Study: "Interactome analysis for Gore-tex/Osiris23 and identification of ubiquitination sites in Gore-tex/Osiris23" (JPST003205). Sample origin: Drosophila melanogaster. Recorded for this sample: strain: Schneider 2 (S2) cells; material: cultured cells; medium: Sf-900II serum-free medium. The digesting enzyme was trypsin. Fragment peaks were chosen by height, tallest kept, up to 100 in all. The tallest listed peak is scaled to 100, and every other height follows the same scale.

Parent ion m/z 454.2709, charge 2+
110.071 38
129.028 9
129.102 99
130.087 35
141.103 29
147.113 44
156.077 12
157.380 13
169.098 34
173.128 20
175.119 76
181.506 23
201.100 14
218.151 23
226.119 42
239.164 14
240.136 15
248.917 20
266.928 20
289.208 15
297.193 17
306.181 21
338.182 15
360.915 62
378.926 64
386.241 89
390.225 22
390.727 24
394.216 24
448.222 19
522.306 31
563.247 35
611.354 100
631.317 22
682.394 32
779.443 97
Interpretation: KPAPQPAAK
Confidence: 99%
Chemical formula: C41H70N12O11
Mass error: -1.6 ppm
Explained intensity: 57%
Cleavages seen: 6 of 8
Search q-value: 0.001
Protein: LD23647p (Dmel\CG5787, Q9VK59)
Protein's organism: Drosophila melanogaster
Observed mass: 906.527 Da
Order not fixed by the main ion series: P4-Q5, P6-A7
Fragment matches: 129.102: y1-H2O+; 130.087: y1-NH3+; 141.103: int PA-CO; 147.113: y1+; 169.098: int PA; 218.151: y2+; 226.119: int PQ; 240.136: int PAA; 297.193: b3+; 306.181: y6++; 386.241: y4+; 390.225: y8++; 522.306: b5+; 611.354: y6+; 682.394: y7+; 779.443: y8+